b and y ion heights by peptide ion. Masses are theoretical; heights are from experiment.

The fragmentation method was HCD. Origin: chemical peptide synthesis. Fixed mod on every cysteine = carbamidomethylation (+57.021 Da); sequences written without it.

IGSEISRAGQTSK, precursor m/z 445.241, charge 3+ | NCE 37
147.113	629 "y1"
171.113	350 "b2"
234.145	649 "y2"
258.145	30 "b3"
335.193	300 "y3"
387.187	70 "b4"
417.725	130 "y8^2+"
463.251	30 "y4"
474.267	290 "y9^2+"
500.265	120 "b10^2+"
520.273	100 "y5"
538.788	160 "y10^2+"
582.304	310 "y11^2+"
591.310	150 "y6"
610.815	999 "y12^2+"
747.411	80 "y7"
834.443	709 "y8"
947.527	400 "y9"
1076.569	150 "y10"

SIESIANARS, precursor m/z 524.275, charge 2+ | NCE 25
106.050	20 "y1"
201.123	819 "b2"
262.151	50 "y2"
316.180	30 "y6^2+"
330.166	270 "b3"
333.188	110 "y3"
417.198	150 "b4"
424.217	130 "y8^2+"
447.231	300 "y4"
471.754	30 "b9^2+"
480.759	20 "y9^2+"
518.268	999 "y5"
530.282	30 "b5"
601.319	20 "b6"
631.352	220 "y6"
718.384	559 "y7"
847.427	869 "y8"

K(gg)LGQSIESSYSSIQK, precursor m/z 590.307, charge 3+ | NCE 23
147.113	130 "y1"
275.171	80 "y2"
314.674	40 "b5^2+"
356.229	110 "b2"
363.195	90 "y6^2+"
371.216	200 "b6^2+"
388.255	60 "y3"
406.711	50 "y7^2+"
435.738	360 "b7^2+"
450.227	210 "y8^2+"
475.287	210 "y4"
479.254	120 "b8^2+"
514.748	160 "y9^2+"
522.770	40 "b9^2+"
541.309	140 "b4"
562.320	679 "y5"
628.341	709 "b5"
725.383	699 "y6"
741.425	559 "b6"
763.888	40 "y14^2+"
811.905	40 "b14^2+"
812.415	549 "y7"
870.468	300 "b7"
899.447	999 "y8"
957.500	60 "b8"
1028.490	829 "y9"
1044.532	80 "b9"

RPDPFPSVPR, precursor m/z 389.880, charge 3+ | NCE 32
175.119	110 "y1"
254.161	130 "b2"
272.172	190 "y2"
278.166	180 "y5^2+"
369.188	689 "b3"
371.240	160 "y3"
458.272	440 "y4"
466.241	529 "b4"
555.325	999 "y5"
613.309	200 "b5"

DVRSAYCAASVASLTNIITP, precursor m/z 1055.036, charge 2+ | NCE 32
116.071	579 "y1"
217.118	999 "y2"
371.204	90 "b3"
541.240	420 "b10^2+"
590.774	170 "b11^2+"
626.293	579 "b12^2+"
669.809	200 "b13^2+"
692.336	210 "b6"
776.875	320 "b15^2+"
833.896	200 "b16^2+"
852.367	220 "b7"
890.438	809 "b17^2+"
923.404	250 "b8"
994.441	509 "b9"
1081.473	450 "b10"
1180.542	599 "b11"
1251.579	509 "b12"
1338.611	170 "b13"
1451.695	100 "b14"

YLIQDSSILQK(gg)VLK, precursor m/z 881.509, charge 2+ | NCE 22
147.113	170 "y1"
260.197	180 "y2"
277.155	480 "b2"
359.265	110 "y3"
390.239	210 "b3"
518.297	220 "b4"
601.403	210 "y4"
633.324	240 "b5"
686.893	440 "y11^2+"
720.356	90 "b6"
729.462	260 "y5"
743.435	999 "y12^2+"
799.977	90 "y13^2+"
808.456	60 "b13^2+"
842.546	450 "y6"
920.472	110 "b8"
955.630	180 "y7"
1033.556	100 "b9"
1042.662	240 "y8"
1129.694	380 "y9"
1161.615	60 "b10"
1244.721	539 "y10"
1372.779	450 "y11"
1485.864	110 "y12"
1615.905	70 "b13"

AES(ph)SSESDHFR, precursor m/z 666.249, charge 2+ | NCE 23
175.119	190 "y1"
201.087	170 "b2"
322.187	250 "y2"
368.085	330 "b3"
459.246	370 "y3"
482.710	190 "y8^2+"
566.209	999 "y9^2+"
574.273	180 "y4"
630.730	80 "y10^2+"
661.305	500 "y5"
671.192	120 "b6"
790.348	280 "y6"
877.380	400 "y7"
964.412	380 "y8"
1010.310	190 "b9"
1131.410	180 "y9"
1157.378	180 "b10"

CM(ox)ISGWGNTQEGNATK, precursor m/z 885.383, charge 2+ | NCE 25
147.113	69 "y1"
248.160	138 "y2"
308.073	792 "b2"
319.198	103 "y3"
421.157	517 "b3"
490.262	241 "y5"
508.189	310 "b4"
565.211	103 "b5"
619.305	172 "y6"
731.850	69 "y14^2+"
747.363	138 "y7"
751.290	276 "b6"
848.411	172 "y8"
962.454	138 "y9"
1019.475	930 "y10"
1023.402	69 "b9"
1205.555	344 "y11"
1262.576	655 "y12"
1349.608	999 "y13"
1462.692	517 "y14"
1522.605	69 "b14"

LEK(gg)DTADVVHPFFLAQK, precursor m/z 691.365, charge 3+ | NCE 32
147.113	400 "y1"
243.134	230 "b2"
275.171	150 "y2"
346.208	210 "y3"
425.745	100 "y7^2+"
459.293	100 "y4"
485.272	300 "b3"
494.274	120 "y8^2+"
543.277	180 "b9^2+"
606.361	140 "y5"
650.856	90 "y11^2+"
736.898	180 "y13^2+"
753.429	160 "y6"
794.412	300 "y14^2+"
807.402	130 "b13^2+"
850.482	999 "y7"
887.411	150 "b7"
915.481	200 "y15^2+"
987.541	290 "y8"
1300.705	80 "y11"

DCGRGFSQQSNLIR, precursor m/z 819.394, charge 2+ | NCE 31
175.119	150 "y1"
288.203	20 "y2"
401.287	20 "y3"
489.187	40 "b4"
515.330	20 "y4"
602.362	30 "y5"
675.796	40 "b12^2+"
681.865	40 "y12^2+"
693.277	20 "b6"
730.421	20 "y6"
761.881	999 "y13^2+"
858.479	30 "y7"
908.368	20 "b8"
945.511	40 "y8"
1036.427	20 "b9"
1092.580	20 "y9"
1149.601	80 "y10"
1237.501	20 "b11"
1350.586	30 "b12"
1463.670	70 "b13"

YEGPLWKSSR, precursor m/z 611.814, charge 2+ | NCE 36
175.119	160 "y1"
262.151	70 "y2"
293.113	280 "b2"
332.182	50 "y5^2+"
349.183	360 "y3"
350.135	80 "b3"
388.724	50 "y6^2+"
437.251	250 "y7^2+"
465.761	549 "y8^2+"
477.278	679 "y4"
530.283	120 "y9^2+"
663.357	959 "y5"
776.441	330 "y6"
873.494	270 "y7"
930.516	999 "y8"
1059.558	210 "y9"